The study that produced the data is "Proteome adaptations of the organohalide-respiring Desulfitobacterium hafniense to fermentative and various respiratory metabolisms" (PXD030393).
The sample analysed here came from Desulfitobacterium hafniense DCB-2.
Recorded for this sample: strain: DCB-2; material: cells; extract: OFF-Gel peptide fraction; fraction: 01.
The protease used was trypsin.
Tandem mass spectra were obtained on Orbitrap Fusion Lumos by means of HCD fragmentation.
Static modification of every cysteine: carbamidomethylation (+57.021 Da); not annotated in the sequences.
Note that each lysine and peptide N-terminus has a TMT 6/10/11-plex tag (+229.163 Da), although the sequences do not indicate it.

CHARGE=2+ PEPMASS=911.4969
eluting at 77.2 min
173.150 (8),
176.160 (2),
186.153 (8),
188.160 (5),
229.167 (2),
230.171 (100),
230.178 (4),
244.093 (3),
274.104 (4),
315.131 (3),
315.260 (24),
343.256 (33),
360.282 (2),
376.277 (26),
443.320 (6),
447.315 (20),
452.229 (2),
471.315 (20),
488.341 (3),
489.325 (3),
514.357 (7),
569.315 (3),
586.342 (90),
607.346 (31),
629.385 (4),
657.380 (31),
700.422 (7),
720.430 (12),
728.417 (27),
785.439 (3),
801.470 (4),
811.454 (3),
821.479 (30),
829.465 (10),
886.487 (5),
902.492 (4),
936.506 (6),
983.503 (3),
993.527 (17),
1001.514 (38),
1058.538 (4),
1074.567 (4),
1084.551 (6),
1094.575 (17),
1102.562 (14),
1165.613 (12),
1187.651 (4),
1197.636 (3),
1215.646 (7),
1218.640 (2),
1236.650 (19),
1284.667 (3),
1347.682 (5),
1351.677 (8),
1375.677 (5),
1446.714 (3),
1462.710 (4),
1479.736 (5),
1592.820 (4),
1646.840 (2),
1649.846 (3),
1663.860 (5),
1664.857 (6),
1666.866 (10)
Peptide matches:
1. LQDAATGDTLCAK [99%]
Calculated monoisotopic mass: 1820.9708 Da | Mass error: +4.6 ppm | Explained intensity: 89% | Cleavages seen: 12 of 12 | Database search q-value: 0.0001 | Neutral mass: 1820.979 Da | Residues whose order the peaks leave open: none
Peak labels: whole tag at 230.171, b3 at 586.342, b8 at 1001.514, b1 at 343.256, b4 at 657.380, y3 at 607.346, y5 at 821.479, b5 at 728.417, y1 at 376.277, a1 at 315.260, y2 at 447.315, b2 at 471.315, y10 at 1236.650, y8 at 1094.575, y7 at 993.527, b9 at 1102.562, y4 at 720.430, y9 at 1165.613, b6 at 829.465, y11 at 1351.677, b10 at 1215.646, a5 at 700.422, b9-H2O at 1084.551, y6 at 936.506, a2 at 443.320, y12 at 1479.736, b11 at 1375.677, b7 at 886.487, a11 at 1347.682, a6 at 801.470, a4 at 629.385, precursor-H2O++ at 902.492, a9 at 1074.567, internal TGD at 274.104, y12-NH3 at 1462.710, a10 at 1187.651, b6-H2O at 811.454, b10-H2O at 1197.636, b12 at 1446.714, internal QD at 244.093, b8-H2O at 983.503, internal QDA at 315.131, b3-NH3 at 569.315, y10-H2O at 1218.640